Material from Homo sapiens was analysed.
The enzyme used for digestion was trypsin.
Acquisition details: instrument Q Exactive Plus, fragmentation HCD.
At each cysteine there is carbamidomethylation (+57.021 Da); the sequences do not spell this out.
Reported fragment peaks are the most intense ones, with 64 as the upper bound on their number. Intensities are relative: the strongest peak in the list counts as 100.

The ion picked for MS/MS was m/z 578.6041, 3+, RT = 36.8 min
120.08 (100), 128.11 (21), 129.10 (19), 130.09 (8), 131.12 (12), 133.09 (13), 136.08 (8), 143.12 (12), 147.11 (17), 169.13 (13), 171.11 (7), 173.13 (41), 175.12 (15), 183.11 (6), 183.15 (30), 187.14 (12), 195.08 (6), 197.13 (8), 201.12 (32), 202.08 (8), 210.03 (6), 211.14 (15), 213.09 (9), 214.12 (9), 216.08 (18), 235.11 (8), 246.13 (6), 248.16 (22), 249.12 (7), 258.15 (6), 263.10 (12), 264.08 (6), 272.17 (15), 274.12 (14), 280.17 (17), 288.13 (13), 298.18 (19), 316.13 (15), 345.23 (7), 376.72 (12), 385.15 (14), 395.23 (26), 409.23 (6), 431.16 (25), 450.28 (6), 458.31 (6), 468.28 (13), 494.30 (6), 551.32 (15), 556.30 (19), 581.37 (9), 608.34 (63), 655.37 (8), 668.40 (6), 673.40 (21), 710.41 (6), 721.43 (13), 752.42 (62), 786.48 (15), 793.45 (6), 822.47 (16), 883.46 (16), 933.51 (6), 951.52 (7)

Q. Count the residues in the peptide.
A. The peptide has 14 residues.

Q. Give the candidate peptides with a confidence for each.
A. [-17.0265]-QGFDFLCMPVFHPR 0.99

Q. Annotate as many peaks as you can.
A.
* 120.08 = immonium F
* 175.12 = y1
* 272.17 = y2
* 288.13 = a3
* 316.13 = b3
* 376.72 = y6^2+
* 409.23 = y3
* 431.16 = b4
* 556.30 = y4
* 655.37 = y5
* 752.42 = y6
* 883.46 = y7

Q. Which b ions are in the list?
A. b3 and b4.

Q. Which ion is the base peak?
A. Identity of m/z 120.08: immonium F - the immonium ion of phenylalanine.

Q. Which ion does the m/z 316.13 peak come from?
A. m/z 316.13 = b3; the first 3 residues (QGF), charge 1+.